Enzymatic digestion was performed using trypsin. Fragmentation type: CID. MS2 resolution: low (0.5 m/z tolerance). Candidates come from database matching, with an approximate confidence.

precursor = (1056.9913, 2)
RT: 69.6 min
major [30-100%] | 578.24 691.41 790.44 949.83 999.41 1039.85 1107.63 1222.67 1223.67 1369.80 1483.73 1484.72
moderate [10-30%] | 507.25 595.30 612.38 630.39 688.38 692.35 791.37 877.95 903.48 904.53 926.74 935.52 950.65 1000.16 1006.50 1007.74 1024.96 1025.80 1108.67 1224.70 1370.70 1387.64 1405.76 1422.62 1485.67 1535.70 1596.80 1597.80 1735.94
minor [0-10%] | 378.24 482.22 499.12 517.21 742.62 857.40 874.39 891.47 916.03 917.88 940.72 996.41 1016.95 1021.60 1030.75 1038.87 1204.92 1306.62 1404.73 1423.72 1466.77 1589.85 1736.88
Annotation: 378.24 (y4); 507.25 (y5); 578.24 (y6); 691.41 (y7); 790.44 (y8); 903.48 (y9); 1107.63 (y11); 1222.67 (y12); 1369.80 (y13); 1483.73 (y14); 742.62 (y14 2+); 1596.80 (y15); 877.95 (y17 2+); 935.52 (y18 2+); 1000.16 (y19 2+); 517.21 (b5); 630.39 (b6); 891.47 (b8); 1006.50 (b9); 1422.62 (b13); 1535.70 (b14); 1735.94 (b16); 1466.77 (y14-NH3); 499.12 (b5-H2O); 874.39 (b8-NH3); 1306.62 (b12-NH3); 1404.73 (b13-H2O); 1589.85 (b15-NH3); 692.35 (y7 iso1); 791.37 (y8 iso1); 904.53 (y9 iso1); 1108.67 (y11 iso1); 1223.67 (y12 iso1); 1370.70 (y13 iso1); 1423.72 (b13 iso1); 1484.72 (y14 iso1)
Proposed peptide: NEDGTINM(+15.99)N(+0.98)GFLVLAESSGK (98%)
Chemical formula: C88H141N23O35S | Monoisotopic mass: 2111.9681 Da | Error: -0.0 ppm | Share of listed intensity explained: 67% | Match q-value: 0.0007 | Protein: Putative cell wall binding repeat-containing protein (SAMN02745229_04032, A0A1M6G673) | Protein's organism: Butyrivibrio fibrisolvens | Residues the ladder does not order: G4-T5, G10-F11, S17-K20